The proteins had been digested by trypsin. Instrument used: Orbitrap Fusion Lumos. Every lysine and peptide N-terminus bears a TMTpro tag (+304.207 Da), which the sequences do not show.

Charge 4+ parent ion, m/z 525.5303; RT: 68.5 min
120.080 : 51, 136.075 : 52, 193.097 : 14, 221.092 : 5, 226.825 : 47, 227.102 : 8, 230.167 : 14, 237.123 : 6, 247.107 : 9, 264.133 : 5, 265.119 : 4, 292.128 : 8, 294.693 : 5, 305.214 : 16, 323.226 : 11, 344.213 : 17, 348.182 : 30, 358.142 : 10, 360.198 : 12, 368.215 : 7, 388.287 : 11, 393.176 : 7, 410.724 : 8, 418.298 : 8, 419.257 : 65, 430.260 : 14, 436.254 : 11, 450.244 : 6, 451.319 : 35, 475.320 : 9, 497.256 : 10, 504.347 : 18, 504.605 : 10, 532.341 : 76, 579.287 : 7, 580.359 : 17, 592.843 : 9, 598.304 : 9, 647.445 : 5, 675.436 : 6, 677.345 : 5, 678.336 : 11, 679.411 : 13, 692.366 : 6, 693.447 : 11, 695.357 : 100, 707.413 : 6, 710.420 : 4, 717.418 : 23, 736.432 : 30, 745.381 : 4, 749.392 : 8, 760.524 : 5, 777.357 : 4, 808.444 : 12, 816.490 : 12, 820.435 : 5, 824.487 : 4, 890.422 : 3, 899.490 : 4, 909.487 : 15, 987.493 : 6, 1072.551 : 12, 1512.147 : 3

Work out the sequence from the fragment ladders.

Precursor m/z 525.5303 at 4+ works out to 2098.092 Da neutral mass.

Series: y; read from: C-terminus; start: water plus a proton (19.018):
y? 360.198: +341.180 = a stretch that the mass alone does not identify
y? 497.256: +137.058 = H
y? 598.304: +101.048 = T
y? 695.357: +97.053 = P
y? 808.444: +113.087 = L/I
y? 909.487: +101.043 = T
y? 1072.551: +163.064 = Y
From the last y ion to the whole peptide (MH+): 1026.55 = a stretch that the mass alone does not identify

For the b series, read from the N-terminus and start from a proton (1.007):
b1 419.257: +418.250 = N with the terminal +304.21
b2 532.341: +113.084 = L/I
b3 679.411: +147.070 = F
b4 736.432: +57.021 = G
b5 899.490: +163.058 = Y

b 899.490 plus y 1072.551 differs from the neutral mass plus two protons by 128.07 = Q

Together the steps give NLFGYQYTLPTH[341.180], with each open stretch written as its mass. Read L as L or I.

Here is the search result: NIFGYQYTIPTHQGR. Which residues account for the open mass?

Gap 341.180 -> QGR (341.181)
The whole peptide comes to 2098.092 Da, against 2098.092 measured.

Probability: 99%
Fragment ions:
| m/z | ion |
|---|---|
| 120.080 | immonium F |
| 136.075 | immonium Y |
| 193.097 | internal GY-CO |
| 221.092 | internal GY |
| 237.123 | internal YT-CO |
| 247.107 | internal YT-H2O |
| 264.133 | internal YQ-CO |
| 265.119 | internal YT |
| 292.128 | internal YQ |
| 305.214 | whole tag |
| 348.182 | y6++ |
| 360.198 | y3 |
| 393.176 | internal QYT |
| 419.257 | b1 |
| 497.256 | y4 |
| 504.347 | a2 |
| 532.341 | b2 |
| 598.304 | y5 |
| 677.345 | y6-H2O |
| 678.336 | y6-NH3 |
| 679.411 | b3 |
| 695.357 | y6 |
| 736.432 | b4 |
| 808.444 | y7 |
| 899.490 | b5 |
| 909.487 | y8 |
| 1072.551 | y9 |